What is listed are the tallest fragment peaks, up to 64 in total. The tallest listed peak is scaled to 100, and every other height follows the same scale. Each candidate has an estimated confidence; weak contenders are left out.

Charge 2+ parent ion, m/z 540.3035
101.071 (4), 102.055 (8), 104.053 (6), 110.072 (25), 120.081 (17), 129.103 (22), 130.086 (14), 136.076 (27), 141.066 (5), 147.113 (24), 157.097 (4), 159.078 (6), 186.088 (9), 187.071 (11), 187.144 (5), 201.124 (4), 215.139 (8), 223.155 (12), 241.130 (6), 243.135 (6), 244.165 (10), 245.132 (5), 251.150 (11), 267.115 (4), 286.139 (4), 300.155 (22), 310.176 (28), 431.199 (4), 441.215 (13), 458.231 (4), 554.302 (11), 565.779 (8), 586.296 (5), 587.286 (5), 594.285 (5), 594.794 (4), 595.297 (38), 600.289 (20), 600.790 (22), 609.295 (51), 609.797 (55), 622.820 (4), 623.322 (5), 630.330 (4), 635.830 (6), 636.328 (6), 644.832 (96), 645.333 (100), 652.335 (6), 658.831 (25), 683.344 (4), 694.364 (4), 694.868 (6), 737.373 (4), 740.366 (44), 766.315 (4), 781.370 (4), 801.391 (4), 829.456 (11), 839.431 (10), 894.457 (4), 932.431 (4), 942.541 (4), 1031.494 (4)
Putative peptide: HLAWINTPK
Probability correct: 40%
What each peak is: 147.113: y1 | 244.165: y2 | 829.456: y7 | 942.541: y8 | 251.150: b2 | 129.103: y1-H2O | 130.086: y1-NH3 | 223.155: a2 | 110.072: Imm-H

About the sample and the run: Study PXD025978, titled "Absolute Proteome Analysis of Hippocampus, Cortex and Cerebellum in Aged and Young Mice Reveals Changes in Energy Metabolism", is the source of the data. This one is from Mus musculus. Conditions of this sample: strain: C57BL/10J; extract: SDS lysate, MED FASP LysC and trypsin digest. Digestion was done with trypsin. How were the spectra acquired? On Q Exactive HF, using HCD.